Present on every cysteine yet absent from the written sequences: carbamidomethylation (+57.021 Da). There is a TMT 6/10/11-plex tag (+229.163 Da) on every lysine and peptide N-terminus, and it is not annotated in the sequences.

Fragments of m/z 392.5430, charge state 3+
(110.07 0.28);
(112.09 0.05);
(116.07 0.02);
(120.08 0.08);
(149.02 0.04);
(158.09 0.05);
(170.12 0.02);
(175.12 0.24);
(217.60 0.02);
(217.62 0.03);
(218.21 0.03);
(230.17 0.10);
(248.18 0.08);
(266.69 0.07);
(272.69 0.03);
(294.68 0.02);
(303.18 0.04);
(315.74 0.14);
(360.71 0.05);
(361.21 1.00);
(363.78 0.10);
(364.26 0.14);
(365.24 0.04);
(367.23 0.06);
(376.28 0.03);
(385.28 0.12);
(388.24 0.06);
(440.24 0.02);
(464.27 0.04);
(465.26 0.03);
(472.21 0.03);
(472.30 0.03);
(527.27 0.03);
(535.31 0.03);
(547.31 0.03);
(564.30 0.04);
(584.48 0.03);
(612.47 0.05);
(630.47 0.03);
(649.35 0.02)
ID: SAFNSHQR
Probability: 0.99
Not ruled out: none close
Calculated mass: 1174.6046 Da | Precursor error: +2.2 ppm | Backbone bonds with an ion: 6 of 7 | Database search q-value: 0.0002 | Observed mass: 1174.607 Da | Order not shown by the fragments: S1-A2
Peak annotations: 110.07 = imm(H); 112.09 = imm(R-NH3); 120.08 = imm(F); 158.09 = y1-NH3; 175.12 = y1; 230.17 = intact tag; 303.18 = y2; 388.24 = b2; 440.24 = y3; 527.27 = y4; 535.31 = b3; 649.35 = b4

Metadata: The sample comes from Rattus norvegicus. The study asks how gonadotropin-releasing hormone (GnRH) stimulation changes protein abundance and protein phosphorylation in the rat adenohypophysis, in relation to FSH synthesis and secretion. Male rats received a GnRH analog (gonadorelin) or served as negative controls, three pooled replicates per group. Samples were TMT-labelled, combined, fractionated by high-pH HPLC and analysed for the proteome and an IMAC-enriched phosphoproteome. The sample: material: adenohypophysis; multiplexed conditions: negative control and GnRH (gonadorelin) treated. Digestion of the proteins employed trypsin. Setup: Q Exactive HF, HCD.